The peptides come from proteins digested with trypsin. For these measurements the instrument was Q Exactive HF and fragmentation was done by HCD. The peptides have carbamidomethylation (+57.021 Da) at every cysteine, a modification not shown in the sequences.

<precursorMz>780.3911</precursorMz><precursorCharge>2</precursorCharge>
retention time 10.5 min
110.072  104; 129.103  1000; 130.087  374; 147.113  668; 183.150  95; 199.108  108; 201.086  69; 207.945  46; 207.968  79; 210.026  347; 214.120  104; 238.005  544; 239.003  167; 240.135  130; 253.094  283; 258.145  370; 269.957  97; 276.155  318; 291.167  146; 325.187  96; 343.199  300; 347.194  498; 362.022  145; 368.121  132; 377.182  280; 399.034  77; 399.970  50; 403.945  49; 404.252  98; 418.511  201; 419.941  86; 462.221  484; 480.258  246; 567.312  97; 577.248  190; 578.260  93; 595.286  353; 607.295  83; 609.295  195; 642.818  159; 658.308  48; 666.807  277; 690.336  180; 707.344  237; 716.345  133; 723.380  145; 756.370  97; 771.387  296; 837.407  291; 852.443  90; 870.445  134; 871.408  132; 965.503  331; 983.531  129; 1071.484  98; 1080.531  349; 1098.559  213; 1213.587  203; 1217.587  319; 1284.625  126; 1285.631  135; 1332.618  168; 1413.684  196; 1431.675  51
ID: KVDHDKFLDDAEK
Est. probability: 0.99
Modifications: none; Chemical formula: C68H106N18O24; Calculated monoisotopic mass: 1558.7627 Da; Error: +3.1 ppm; Intensity explained: 75%; Bonds covered: 12 of 12; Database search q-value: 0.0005; Observed mass: 1558.768 Da; Residues whose order the peaks leave open: none
Peaks accounted for: 110.07 imm. H; 129.10 y1-H2O; 130.09 y1-NH3; 147.11 y1; 201.09 int AE; 253.09 int DH; 258.15 y2-H2O; 276.16 y2; 325.19 b3-H2O; 343.20 b3; 347.19 y3; 368.12 int DHD; 462.22 y4; 480.26 b4; 577.25 y5; 578.26 b5-NH3; 595.29 b5; 607.30 b10++; 609.30 y10++; 642.82 b11++; 666.81 y11++; 690.34 y6; 707.34 b12++; 716.35 y12++; 723.38 b6; 771.39 p-H2O++; 837.41 y7; 852.44 b7-H2O; 870.45 b7; 965.50 y8; 983.53 b8; 1080.53 y9; 1098.56 b9; 1213.59 b10; 1217.59 y10; 1284.63 b11; 1285.63 b11 13C; 1332.62 y11; 1413.68 b12; 1431.68 y12